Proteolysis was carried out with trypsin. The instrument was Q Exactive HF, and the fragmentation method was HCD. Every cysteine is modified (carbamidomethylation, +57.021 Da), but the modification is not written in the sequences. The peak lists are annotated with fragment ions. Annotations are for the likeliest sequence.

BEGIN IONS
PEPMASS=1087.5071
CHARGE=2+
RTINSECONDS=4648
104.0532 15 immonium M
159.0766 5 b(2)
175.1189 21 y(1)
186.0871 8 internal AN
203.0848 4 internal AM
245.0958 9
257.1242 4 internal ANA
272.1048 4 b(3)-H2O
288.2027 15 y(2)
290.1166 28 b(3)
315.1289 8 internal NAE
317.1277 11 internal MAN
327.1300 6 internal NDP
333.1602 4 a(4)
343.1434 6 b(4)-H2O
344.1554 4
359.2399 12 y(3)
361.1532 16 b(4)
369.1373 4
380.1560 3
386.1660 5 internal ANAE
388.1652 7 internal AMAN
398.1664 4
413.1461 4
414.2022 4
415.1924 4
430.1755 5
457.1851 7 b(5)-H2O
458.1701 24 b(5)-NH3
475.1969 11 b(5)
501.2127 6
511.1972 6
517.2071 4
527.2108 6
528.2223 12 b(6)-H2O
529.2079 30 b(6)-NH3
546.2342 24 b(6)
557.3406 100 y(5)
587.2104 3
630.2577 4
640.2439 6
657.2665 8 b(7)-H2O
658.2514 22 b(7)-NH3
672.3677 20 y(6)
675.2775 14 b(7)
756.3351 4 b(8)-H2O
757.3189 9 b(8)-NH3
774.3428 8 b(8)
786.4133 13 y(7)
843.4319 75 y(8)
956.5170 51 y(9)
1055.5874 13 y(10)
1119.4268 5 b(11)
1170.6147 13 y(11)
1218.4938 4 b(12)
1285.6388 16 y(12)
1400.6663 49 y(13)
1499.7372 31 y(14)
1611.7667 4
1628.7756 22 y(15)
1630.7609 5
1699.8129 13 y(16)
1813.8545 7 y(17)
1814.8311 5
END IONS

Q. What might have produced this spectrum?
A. SAMANAEVDDDVLGNDPTALR, 0.99